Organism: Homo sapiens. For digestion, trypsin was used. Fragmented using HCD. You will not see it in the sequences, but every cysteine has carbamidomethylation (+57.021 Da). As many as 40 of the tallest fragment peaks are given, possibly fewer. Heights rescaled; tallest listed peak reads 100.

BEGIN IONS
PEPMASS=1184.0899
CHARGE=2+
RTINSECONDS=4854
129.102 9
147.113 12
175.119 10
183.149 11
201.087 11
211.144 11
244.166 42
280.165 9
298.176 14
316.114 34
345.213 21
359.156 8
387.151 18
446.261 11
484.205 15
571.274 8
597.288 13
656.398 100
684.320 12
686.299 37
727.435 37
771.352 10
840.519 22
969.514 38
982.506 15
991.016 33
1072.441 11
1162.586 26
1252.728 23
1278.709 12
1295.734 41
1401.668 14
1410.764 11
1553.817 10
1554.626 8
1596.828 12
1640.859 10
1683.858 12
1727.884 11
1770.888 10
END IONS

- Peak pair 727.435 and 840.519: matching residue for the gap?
  The gap comes to 113.084. The residue that fits is leucine or isoleucine (L/I), residue mass 113.084.

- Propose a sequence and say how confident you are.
  AEDAPLSSGEDPNSR[+0.9840]LAPLTTPK
Est. probability: 0.95
Runners-up: -

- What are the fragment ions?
  129.102 = y1-H2O | 147.113 = y1 | 183.149 = PL-CO internal | 201.087 = b2 | 211.144 = PL internal | 244.166 = y2 | 280.165 = PLS-H2O internal | 298.176 = PLS internal | 316.114 = b3 | 345.213 = y3 | 359.156 = a4 | 387.151 = b4 | 446.261 = y4 | 484.205 = b5 | 571.274 = PLSSGE internal | 597.288 = b6 | 656.398 = y6 | 684.320 = b7 | 727.435 = y7 | 771.352 = b8 | 840.519 = y8 | 982.506 = y19-NH3++ | 991.016 = y19++ | 1072.441 = b11 | 1278.709 = y12-NH3 | 1295.734 = y12 | 1410.764 = y13 | 1596.828 = y15 | 1683.858 = y16 | 1770.888 = y17

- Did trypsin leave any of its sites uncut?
  The peptide contains none.

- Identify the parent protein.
  Specifically androgen-regulated gene protein (SARG, Q9BW04), residues 275 to 297.